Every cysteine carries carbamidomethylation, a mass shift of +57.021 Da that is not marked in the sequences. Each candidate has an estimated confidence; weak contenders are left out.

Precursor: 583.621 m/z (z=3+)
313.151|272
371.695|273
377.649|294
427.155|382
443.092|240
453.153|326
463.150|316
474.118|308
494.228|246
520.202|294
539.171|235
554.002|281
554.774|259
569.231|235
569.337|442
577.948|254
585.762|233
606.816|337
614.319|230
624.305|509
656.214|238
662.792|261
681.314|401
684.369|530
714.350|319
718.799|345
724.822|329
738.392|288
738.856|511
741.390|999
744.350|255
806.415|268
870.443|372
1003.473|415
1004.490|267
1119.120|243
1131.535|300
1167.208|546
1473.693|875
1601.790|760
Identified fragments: {"y5": 569.337, "y6 +D": 684.369, "y7 +G": 741.390, "y9 +DF": 1003.473, "y10 +Q": 1131.535, "y13 +LDN": 1473.693, "y14 +K": 1601.790, "y8-H2O": 870.443, "precursor-NH3³⁺": 577.948}
Potential peptides: {"FKLDNQDFGDHATLK": 0.99}
Modified residues: none; Molecular formula: C78H117N21O25; Calculated monoisotopic mass: 1747.8529 Da; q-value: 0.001; Protein: Alpha-2-antiplasmin (Serpinf2, Q61247); Neutral mass: 1747.841 Da

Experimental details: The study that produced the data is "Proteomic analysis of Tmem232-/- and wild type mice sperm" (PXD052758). The biological source of the sample is Mus musculus. Proteins were proteolysed with trypsin. Which instrument? timsTOF Pro. Fragment peaks have been charge-reduced to 1+ wherever their charge could be determined.